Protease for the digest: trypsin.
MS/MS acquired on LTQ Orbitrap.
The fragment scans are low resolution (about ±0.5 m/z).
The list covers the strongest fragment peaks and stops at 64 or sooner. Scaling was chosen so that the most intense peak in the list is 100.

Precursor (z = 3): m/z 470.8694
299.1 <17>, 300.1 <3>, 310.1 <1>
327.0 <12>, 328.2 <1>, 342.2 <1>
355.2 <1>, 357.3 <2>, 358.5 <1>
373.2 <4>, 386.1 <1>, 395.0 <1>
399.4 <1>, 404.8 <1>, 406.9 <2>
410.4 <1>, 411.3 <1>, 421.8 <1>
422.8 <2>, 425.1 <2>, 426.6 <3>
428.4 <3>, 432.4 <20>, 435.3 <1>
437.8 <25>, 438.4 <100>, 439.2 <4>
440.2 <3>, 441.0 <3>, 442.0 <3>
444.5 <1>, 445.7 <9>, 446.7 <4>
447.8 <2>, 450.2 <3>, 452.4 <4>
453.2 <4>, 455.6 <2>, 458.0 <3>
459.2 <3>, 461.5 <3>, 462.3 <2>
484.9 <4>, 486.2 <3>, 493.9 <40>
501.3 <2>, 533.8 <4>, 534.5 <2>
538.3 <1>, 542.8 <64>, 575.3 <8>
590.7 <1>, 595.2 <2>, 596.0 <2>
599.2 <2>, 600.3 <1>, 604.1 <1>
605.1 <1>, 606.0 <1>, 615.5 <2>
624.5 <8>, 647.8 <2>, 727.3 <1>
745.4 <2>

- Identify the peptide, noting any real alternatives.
  1. YYLKEDGAES(ph)R (confidence 0.99)

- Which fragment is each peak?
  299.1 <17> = a2, 300.1 <3> = ?, 310.1 <1> = ?
327.0 <12> = b2, 328.2 <1> = ?, 342.2 <1> = ?
355.2 <1> = ?, 357.3 <2> = ?, 358.5 <1> = ?
373.2 <4> = ?, 386.1 <1> = ?, 395.0 <1> = ?
399.4 <1> = ?, 404.8 <1> = ?, 406.9 <2> = ?
410.4 <1> = ?, 411.3 <1> = ?, 421.8 <1> = ?
422.8 <2> = ?, 425.1 <2> = ?, 426.6 <3> = ?
428.4 <3> = ?, 432.4 <20> = ?, 435.3 <1> = ?
437.8 <25> = ?, 438.4 <100> = p-98(3+), 439.2 <4> = ?
440.2 <3> = ?, 441.0 <3> = ?, 442.0 <3> = ?
444.5 <1> = ?, 445.7 <9> = ?, 446.7 <4> = ?
447.8 <2> = ?, 450.2 <3> = ?, 452.4 <4> = ?
453.2 <4> = y3-18, 455.6 <2> = ?, 458.0 <3> = ?
459.2 <3> = ?, 461.5 <3> = ?, 462.3 <2> = ?
484.9 <4> = ?, 486.2 <3> = y8(2+), 493.9 <40> = y9-98(2+)
501.3 <2> = ?, 533.8 <4> = ?, 534.5 <2> = ?
538.3 <1> = ?, 542.8 <64> = y9(2+), 575.3 <8> = y10-98(2+)
590.7 <1> = ?, 595.2 <2> = ?, 596.0 <2> = ?
599.2 <2> = ?, 600.3 <1> = ?, 604.1 <1> = ?
605.1 <1> = ?, 606.0 <1> = ?, 615.5 <2> = ?
624.5 <8> = ?, 647.8 <2> = ?, 727.3 <1> = ?
745.4 <2> = ?

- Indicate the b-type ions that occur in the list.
  b2.

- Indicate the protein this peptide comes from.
  Monosaccharide-sensing protein 1 (MSSP1, Q96290), residues 437 to 447.

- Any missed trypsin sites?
  Yes: after K4 (1 in all).

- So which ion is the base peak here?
  The annotation at m/z 438.4 is p-98(3+), which stands for the whole peptide after loss of phosphoric acid.